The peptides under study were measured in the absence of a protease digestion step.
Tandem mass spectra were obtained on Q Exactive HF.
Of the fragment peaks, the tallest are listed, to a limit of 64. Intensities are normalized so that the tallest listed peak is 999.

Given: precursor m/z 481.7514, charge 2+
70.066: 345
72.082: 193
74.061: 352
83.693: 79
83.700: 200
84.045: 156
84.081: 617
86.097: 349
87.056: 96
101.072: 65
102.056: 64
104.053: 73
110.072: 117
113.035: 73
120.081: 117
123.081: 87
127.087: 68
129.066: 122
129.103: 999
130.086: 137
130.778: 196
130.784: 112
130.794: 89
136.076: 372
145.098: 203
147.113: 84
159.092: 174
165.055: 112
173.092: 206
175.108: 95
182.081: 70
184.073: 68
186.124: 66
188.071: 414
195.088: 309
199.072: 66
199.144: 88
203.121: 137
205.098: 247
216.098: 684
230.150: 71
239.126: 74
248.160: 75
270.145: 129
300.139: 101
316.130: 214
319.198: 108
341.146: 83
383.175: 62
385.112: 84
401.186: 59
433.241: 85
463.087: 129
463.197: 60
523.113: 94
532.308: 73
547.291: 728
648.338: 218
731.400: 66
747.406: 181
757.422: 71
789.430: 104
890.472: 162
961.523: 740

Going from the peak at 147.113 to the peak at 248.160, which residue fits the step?
It works out to 101.047, which fits threonine (T) (residue mass 101.048).

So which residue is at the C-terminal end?
Lysine (K)

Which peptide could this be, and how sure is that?
TNVTPMATK
Confidence: 0.99

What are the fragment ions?
70.07 (imm(P)) | 72.08 (imm(V)) | 74.06 (a1) | 84.08 (imm(K-NH3)) | 87.06 (imm(N)) | 104.05 (imm(M)) | 129.10 (y1-H2O) | 130.09 (y1-NH3) | 147.11 (y1) | 199.07 (b2-NH3) | 216.10 (b2) | 230.15 (y2-H2O) | 248.16 (y2) | 300.14 (int PMA) | 319.20 (y3) | 401.19 (int TPMA) | 547.29 (y5) | 648.34 (y6) | 747.41 (y7)